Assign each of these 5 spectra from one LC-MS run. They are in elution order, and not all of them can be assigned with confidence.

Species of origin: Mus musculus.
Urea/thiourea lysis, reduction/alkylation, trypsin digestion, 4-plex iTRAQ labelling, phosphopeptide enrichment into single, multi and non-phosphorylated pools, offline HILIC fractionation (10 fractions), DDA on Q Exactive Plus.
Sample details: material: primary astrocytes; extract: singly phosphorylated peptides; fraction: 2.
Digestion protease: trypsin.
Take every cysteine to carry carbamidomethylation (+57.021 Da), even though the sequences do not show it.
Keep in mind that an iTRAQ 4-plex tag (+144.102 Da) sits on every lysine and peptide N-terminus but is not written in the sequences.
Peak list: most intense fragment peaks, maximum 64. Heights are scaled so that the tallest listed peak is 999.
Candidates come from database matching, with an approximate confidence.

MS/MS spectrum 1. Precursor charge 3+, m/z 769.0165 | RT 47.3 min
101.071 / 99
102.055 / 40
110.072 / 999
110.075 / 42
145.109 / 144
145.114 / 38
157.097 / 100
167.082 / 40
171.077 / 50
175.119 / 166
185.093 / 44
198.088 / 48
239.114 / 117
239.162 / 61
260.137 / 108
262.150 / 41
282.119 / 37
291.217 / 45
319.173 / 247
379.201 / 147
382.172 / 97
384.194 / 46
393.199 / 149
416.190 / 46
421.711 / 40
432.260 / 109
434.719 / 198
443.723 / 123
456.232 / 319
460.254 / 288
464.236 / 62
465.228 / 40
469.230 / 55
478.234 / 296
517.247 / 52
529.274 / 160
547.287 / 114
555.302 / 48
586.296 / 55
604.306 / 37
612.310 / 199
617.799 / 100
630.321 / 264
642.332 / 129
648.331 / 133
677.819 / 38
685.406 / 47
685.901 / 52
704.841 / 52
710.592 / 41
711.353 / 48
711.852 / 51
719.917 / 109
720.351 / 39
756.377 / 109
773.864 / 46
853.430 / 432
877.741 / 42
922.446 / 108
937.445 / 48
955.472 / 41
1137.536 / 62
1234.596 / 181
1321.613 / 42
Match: DSLSTHTSPSQS(+79.97)PNSVHGSR, near certain, 98%
Molecular formula: C87[13C]3H146N30[15N]O38P
Matched intensity: 76%
Species: Mus musculus
Order not fixed by the main ion series: S2-L3, S8-S12
Annotated peaks:
101.071 / 99 (imm Q)
102.055 / 40 (?)
110.072 / 999 (imm H)
110.075 / 42 (?)
145.109 / 144 (tag ion)
145.114 / 38 (?)
157.097 / 100 (SP-28 internal)
167.082 / 40 (SP-18 internal)
171.077 / 50 (?)
175.119 / 166 (y1)
185.093 / 44 (SP internal)
198.088 / 48 (?)
239.114 / 117 (TH internal)
239.162 / 61 (?)
260.137 / 108 (b1)
262.150 / 41 (y2)
282.119 / 37 (HGS internal)
291.217 / 45 (?)
319.173 / 247 (y3)
379.201 / 147 (?)
382.172 / 97 (?)
384.194 / 46 (b6-18^2+)
393.199 / 149 (b6^2+)
416.190 / 46 (?)
421.711 / 40 (?)
432.260 / 109 (a3)
434.719 / 198 (b7-18^2+)
443.723 / 123 (b7^2+)
456.232 / 319 (y4)
460.254 / 288 (b3)
464.236 / 62 (?)
465.228 / 40 (?)
469.230 / 55 (?)
478.234 / 296 (b8-18^2+)
517.247 / 52 (?)
529.274 / 160 (b4-18)
547.287 / 114 (b4)
555.302 / 48 (y5)
586.296 / 55 (?)
604.306 / 37 (?)
612.310 / 199 (?)
617.799 / 100 (y12-98^2+)
630.321 / 264 (b5-18)
642.332 / 129 (y6)
648.331 / 133 (b5)
677.819 / 38 (b12-98^2+)
685.406 / 47 (?)
685.901 / 52 (?)
704.841 / 52 (?)
710.592 / 41 (?)
711.353 / 48 (?)
711.852 / 51 (?)
719.917 / 109 (?)
720.351 / 39 (?)
756.377 / 109 (y7)
773.864 / 46 (?)
853.430 / 432 (y8)
877.741 / 42 (?)
922.446 / 108 (y9-98)
937.445 / 48 (?)
955.472 / 41 (?)
1137.536 / 62 (y11-98)
1234.596 / 181 (y12-98)
1321.613 / 42 (y13-98)

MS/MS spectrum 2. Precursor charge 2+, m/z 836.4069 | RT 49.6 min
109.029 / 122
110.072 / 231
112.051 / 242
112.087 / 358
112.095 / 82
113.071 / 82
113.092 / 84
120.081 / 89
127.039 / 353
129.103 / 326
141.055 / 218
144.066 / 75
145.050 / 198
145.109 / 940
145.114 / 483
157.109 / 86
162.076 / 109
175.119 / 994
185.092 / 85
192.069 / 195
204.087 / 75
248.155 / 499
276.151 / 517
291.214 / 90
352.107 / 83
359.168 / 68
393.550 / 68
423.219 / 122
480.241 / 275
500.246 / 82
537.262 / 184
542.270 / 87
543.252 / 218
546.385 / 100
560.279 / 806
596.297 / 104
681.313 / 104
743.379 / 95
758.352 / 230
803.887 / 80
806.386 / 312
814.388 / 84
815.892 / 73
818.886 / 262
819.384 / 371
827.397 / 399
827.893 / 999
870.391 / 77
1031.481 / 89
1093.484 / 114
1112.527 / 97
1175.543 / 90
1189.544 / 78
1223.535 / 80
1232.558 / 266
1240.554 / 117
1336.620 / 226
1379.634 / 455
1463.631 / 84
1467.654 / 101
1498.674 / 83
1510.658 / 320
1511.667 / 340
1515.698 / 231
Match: MFGGSGTSSRPSSNR, near certain, 99%
Molecular formula: C64[13C]3H110N23[15N]O24S
Matched intensity: 54%
Species: Mus musculus
Order not fixed by the main ion series: S5-G6, T7-R10, P11-N14
Annotated peaks:
109.029 / 122 (?)
110.072 / 231 (?)
112.051 / 242 (?)
112.087 / 358 (imm R-17)
112.095 / 82 (?)
113.071 / 82 (?)
113.092 / 84 (imm R-17 iso1)
120.081 / 89 (imm F)
127.039 / 353 (?)
129.103 / 326 (?)
141.055 / 218 (?)
144.066 / 75 (?)
145.050 / 198 (?)
145.109 / 940 (tag ion)
145.114 / 483 (?)
157.109 / 86 (y1-18)
162.076 / 109 (?)
175.119 / 994 (y1)
185.092 / 85 (PS internal)
192.069 / 195 (?)
204.087 / 75 (?)
248.155 / 499 (a1)
276.151 / 517 (b1)
291.214 / 90 (?)
352.107 / 83 (?)
359.168 / 68 (y3-17)
393.550 / 68 (?)
423.219 / 122 (b2)
480.241 / 275 (b3)
500.246 / 82 (?)
537.262 / 184 (b4)
542.270 / 87 (y5-18)
543.252 / 218 (y5-17)
546.385 / 100 (?)
560.279 / 806 (y5)
596.297 / 104 (?)
681.313 / 104 (b6)
743.379 / 95 (?)
758.352 / 230 (?)
803.887 / 80 (?)
806.386 / 312 (?)
814.388 / 84 (?)
815.892 / 73 (?)
818.886 / 262 (?)
819.384 / 371 (?)
827.397 / 399 (precursor-18^2+)
827.893 / 999 (precursor-17^2+)
870.391 / 77 (?)
1031.481 / 89 (y10-17)
1093.484 / 114 (?)
1112.527 / 97 (b10)
1175.543 / 90 (y12-17)
1189.544 / 78 (?)
1223.535 / 80 (?)
1232.558 / 266 (y13-17)
1240.554 / 117 (?)
1336.620 / 226 (?)
1379.634 / 455 (y14-17)
1463.631 / 84 (?)
1467.654 / 101 (?)
1498.674 / 83 (?)
1510.658 / 320 (?)
1511.667 / 340 (?)
1515.698 / 231 (?)

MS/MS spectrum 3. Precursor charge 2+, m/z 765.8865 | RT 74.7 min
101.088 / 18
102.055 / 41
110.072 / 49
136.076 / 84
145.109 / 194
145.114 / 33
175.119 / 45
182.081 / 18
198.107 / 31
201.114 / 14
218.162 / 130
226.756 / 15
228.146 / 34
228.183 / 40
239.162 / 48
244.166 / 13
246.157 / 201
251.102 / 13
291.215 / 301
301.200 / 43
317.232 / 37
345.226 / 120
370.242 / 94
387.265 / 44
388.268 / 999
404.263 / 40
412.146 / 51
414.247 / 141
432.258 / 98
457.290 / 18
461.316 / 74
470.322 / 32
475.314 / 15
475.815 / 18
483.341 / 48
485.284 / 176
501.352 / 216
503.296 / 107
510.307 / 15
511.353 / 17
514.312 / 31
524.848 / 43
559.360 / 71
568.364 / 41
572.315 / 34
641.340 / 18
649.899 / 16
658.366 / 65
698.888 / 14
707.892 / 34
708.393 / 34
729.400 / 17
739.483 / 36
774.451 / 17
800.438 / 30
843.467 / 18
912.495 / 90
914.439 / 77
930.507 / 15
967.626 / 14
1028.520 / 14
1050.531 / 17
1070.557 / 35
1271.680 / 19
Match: TVSAS(+79.97)STGDLPK, toss-up, 50% or TVSASS(+79.97)TGDLPK, toss-up, 45%
The site of the modification is ambiguous.
Species: Mus musculus
Annotated peaks, taking the likeliest candidate:
101.088 / 18 (?)
102.055 / 41 (?)
110.072 / 49 (?)
136.076 / 84 (?)
145.109 / 194 (tag ion)
145.114 / 33 (?)
175.119 / 45 (?)
182.081 / 18 (?)
198.107 / 31 (?)
201.114 / 14 (?)
218.162 / 130 (a1)
226.756 / 15 (?)
228.146 / 34 (?)
228.183 / 40 (?)
239.162 / 48 (?)
244.166 / 13 (?)
246.157 / 201 (b1)
251.102 / 13 (?)
291.215 / 301 (y1)
301.200 / 43 (?)
317.232 / 37 (a2)
345.226 / 120 (b2)
370.242 / 94 (?)
387.265 / 44 (?)
388.268 / 999 (y2)
404.263 / 40 (a3)
412.146 / 51 (?)
414.247 / 141 (b3-18)
432.258 / 98 (b3)
457.290 / 18 (?)
461.316 / 74 (?)
470.322 / 32 (?)
475.314 / 15 (?)
475.815 / 18 (?)
483.341 / 48 (y3-18)
485.284 / 176 (b4-18)
501.352 / 216 (y3)
503.296 / 107 (b4)
510.307 / 15 (?)
511.353 / 17 (?)
514.312 / 31 (?)
524.848 / 43 (?)
559.360 / 71 (?)
568.364 / 41 (?)
572.315 / 34 (b5-98)
641.340 / 18 (?)
649.899 / 16 (?)
658.366 / 65 (?)
698.888 / 14 (?)
707.892 / 34 (?)
708.393 / 34 (?)
729.400 / 17 (?)
739.483 / 36 (?)
774.451 / 17 (y6)
800.438 / 30 (?)
843.467 / 18 (y7-18)
912.495 / 90 (?)
914.439 / 77 (?)
930.507 / 15 (y8-98)
967.626 / 14 (?)
1028.520 / 14 (?)
1050.531 / 17 (?)
1070.557 / 35 (?)
1271.680 / 19 (?)

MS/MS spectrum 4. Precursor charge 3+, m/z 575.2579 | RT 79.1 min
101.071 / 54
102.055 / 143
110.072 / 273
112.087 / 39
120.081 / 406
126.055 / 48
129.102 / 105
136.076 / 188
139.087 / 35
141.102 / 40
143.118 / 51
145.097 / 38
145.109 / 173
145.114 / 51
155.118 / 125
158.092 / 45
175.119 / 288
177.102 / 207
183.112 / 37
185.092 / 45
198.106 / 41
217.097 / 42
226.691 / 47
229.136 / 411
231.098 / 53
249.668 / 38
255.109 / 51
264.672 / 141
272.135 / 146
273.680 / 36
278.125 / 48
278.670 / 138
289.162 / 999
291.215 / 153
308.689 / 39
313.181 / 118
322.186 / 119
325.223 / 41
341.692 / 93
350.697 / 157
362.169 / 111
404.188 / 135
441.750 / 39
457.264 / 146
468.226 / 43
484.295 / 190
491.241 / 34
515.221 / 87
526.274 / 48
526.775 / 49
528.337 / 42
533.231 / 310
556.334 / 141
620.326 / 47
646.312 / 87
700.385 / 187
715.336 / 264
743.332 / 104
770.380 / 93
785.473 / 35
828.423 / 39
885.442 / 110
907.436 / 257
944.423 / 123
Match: RSS(+79.97)VSGIS(+79.97)LEDNR, very likely, 85% or RS(+79.97)SVSGIS(+79.97)LEDNR, long shot, 15%
The site of the modification is ambiguous.
Molecular formula: C60[13C]3H112N21[15N]O30P2
Matched intensity: 54%
Species: Mus musculus
Order not fixed by the main ion series: R1-S3, V4-S8
Annotated peaks, taking the likeliest candidate:
101.071 / 54 (?)
102.055 / 143 (imm E)
110.072 / 273 (?)
112.087 / 39 (imm R-17)
120.081 / 406 (?)
126.055 / 48 (?)
129.102 / 105 (?)
136.076 / 188 (?)
139.087 / 35 (?)
141.102 / 40 (?)
143.118 / 51 (?)
145.097 / 38 (?)
145.109 / 173 (tag ion)
145.114 / 51 (?)
155.118 / 125 (?)
158.092 / 45 (y1-17)
175.119 / 288 (y1)
177.102 / 207 (?)
183.112 / 37 (?)
185.092 / 45 (?)
198.106 / 41 (?)
217.097 / 42 (?)
226.691 / 47 (?)
229.136 / 411 (b3-98^2+)
231.098 / 53 (?)
249.668 / 38 (?)
255.109 / 51 (?)
264.672 / 141 (?)
272.135 / 146 (y2-17)
273.680 / 36 (?)
278.125 / 48 (b3^2+)
278.670 / 138 (b4-98^2+)
289.162 / 999 (y2)
291.215 / 153 (?)
308.689 / 39 (?)
313.181 / 118 (?)
322.186 / 119 (b5-98^2+)
325.223 / 41 (?)
341.692 / 93 (?)
350.697 / 157 (b6-98^2+)
362.169 / 111 (b5-18^2+)
404.188 / 135 (y3)
441.750 / 39 (?)
457.264 / 146 (b3-98)
468.226 / 43 (?)
484.295 / 190 (?)
491.241 / 34 (?)
515.221 / 87 (y4-18)
526.274 / 48 (?)
526.775 / 49 (?)
528.337 / 42 (?)
533.231 / 310 (y4)
556.334 / 141 (b4-98)
620.326 / 47 (?)
646.312 / 87 (y5)
700.385 / 187 (b6-98)
715.336 / 264 (y6-98)
743.332 / 104 (?)
770.380 / 93 (?)
785.473 / 35 (?)
828.423 / 39 (y7-98)
885.442 / 110 (y8-98)
907.436 / 257 (?)
944.423 / 123 (?)

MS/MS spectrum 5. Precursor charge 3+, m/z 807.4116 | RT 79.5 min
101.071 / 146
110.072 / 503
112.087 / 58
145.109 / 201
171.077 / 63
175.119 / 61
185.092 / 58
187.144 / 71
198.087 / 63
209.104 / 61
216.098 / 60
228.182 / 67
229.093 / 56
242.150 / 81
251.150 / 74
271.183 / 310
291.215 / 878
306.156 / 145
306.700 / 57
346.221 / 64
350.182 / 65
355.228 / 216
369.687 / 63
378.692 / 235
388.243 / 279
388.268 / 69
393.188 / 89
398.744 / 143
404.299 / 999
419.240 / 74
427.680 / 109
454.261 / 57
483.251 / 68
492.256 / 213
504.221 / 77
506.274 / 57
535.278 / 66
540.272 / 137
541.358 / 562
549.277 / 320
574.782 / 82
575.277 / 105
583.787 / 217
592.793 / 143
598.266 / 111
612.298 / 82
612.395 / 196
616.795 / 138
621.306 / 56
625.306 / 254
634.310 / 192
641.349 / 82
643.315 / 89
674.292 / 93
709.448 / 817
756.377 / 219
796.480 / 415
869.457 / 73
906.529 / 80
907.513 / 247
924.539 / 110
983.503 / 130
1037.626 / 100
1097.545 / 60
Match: SRPSS(+79.97)DLNNSTLQSPAHLK, likely, 65% or SRPS(+79.97)SDLNNSTLQSPAHLK, long shot, 30%
The site of the modification is ambiguous.
Species: Mus musculus
Annotated peaks, taking the likeliest candidate:
101.071 / 146 (imm Q)
110.072 / 503 (imm H)
112.087 / 58 (imm R-17)
145.109 / 201 (tag ion)
171.077 / 63 (?)
175.119 / 61 (?)
185.092 / 58 (PS internal)
187.144 / 71 (?)
198.087 / 63 (QS-18 internal)
209.104 / 61 (AH internal)
216.098 / 60 (QS internal)
228.182 / 67 (?)
229.093 / 56 (NN internal)
242.150 / 81 (LQ internal)
251.150 / 74 (HL internal)
271.183 / 310 (y3^2+)
291.215 / 878 (y1)
306.156 / 145 (PAH internal)
306.700 / 57 (y4^2+)
346.221 / 64 (?)
350.182 / 65 (?)
355.228 / 216 (y5^2+)
369.687 / 63 (?)
378.692 / 235 (b6-98^2+)
388.243 / 279 (b2)
388.268 / 69 (?)
393.188 / 89 (SPAH internal)
398.744 / 143 (y6^2+)
404.299 / 999 (y2)
419.240 / 74 (PAHL internal)
427.680 / 109 (b6^2+)
454.261 / 57 (y7-17^2+)
483.251 / 68 (?)
492.256 / 213 (b8-98^2+)
504.221 / 77 (?)
506.274 / 57 (?)
535.278 / 66 (?)
540.272 / 137 (?)
541.358 / 562 (y3)
549.277 / 320 (b9-98^2+)
574.782 / 82 (?)
575.277 / 105 (?)
583.787 / 217 (?)
592.793 / 143 (b10-98^2+)
598.266 / 111 (b9^2+)
612.298 / 82 (?)
612.395 / 196 (y4)
616.795 / 138 (?)
621.306 / 56 (?)
625.306 / 254 (?)
634.310 / 192 (?)
641.349 / 82 (b5-98)
643.315 / 89 (b11-98^2+)
674.292 / 93 (?)
709.448 / 817 (y5)
756.377 / 219 (b6-98)
796.480 / 415 (y6)
869.457 / 73 (b7-98)
906.529 / 80 (y7-18)
907.513 / 247 (y7-17)
924.539 / 110 (y7)
983.503 / 130 (b8-98)
1037.626 / 100 (y8)
1097.545 / 60 (b9-98)